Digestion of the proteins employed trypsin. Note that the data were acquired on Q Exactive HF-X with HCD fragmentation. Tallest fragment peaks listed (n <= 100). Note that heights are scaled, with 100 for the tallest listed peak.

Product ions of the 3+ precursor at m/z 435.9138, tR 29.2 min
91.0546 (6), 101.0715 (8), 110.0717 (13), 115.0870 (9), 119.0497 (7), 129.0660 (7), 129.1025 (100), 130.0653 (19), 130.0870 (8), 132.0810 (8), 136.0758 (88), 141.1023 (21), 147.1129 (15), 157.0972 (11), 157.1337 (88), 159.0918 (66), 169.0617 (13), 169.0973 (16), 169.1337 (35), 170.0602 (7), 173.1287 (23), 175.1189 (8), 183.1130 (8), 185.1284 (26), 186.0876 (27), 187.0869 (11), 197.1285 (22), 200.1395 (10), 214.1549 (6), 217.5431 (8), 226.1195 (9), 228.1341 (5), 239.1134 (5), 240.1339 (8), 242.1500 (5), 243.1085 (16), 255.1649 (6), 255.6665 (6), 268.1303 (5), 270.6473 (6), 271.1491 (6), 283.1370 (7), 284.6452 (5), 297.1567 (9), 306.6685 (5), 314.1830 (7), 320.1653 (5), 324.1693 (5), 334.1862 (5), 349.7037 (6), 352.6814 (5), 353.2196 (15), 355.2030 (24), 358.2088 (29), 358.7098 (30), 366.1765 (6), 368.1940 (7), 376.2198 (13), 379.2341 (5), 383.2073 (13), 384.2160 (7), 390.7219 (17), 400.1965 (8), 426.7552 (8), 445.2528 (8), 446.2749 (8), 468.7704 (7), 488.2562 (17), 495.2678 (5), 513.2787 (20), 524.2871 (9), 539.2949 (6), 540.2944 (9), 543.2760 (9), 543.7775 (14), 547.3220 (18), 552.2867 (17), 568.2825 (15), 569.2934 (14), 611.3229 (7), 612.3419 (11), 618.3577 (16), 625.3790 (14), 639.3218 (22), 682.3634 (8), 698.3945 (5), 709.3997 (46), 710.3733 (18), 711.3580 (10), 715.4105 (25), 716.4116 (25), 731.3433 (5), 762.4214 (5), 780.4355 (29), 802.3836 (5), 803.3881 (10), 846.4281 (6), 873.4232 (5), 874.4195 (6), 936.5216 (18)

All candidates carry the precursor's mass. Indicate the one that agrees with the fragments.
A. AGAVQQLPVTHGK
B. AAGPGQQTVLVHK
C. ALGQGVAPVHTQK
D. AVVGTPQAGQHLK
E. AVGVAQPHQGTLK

Answer: C, ALGQGVAPVHTQK. The number of matched b and y ions is 3 for A, 2 for B, 12 for C, 1 for D and 4 for E.

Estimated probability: 99%
Matched peaks: y1 147.1129, y3 376.2198, y4 513.2787, y5 612.3419, y6 709.3997, y6++ 355.2030, y7 780.4355, y7++ 390.7219, y9 936.5216, y9++ 468.7704, b2 185.1284, b3 242.1500, y1-H2O 129.1025, y1-NH3 130.0870, y3-H2O 358.2088, y4-H2O 495.2678, y7-H2O 762.4214, y10-NH3++ 524.2871, a2 157.1337, a3 214.1549, int. GVA 228.1341, int. GQG 243.1085, int. PVH 334.1862, imm. Q 101.0715, imm. H 110.0717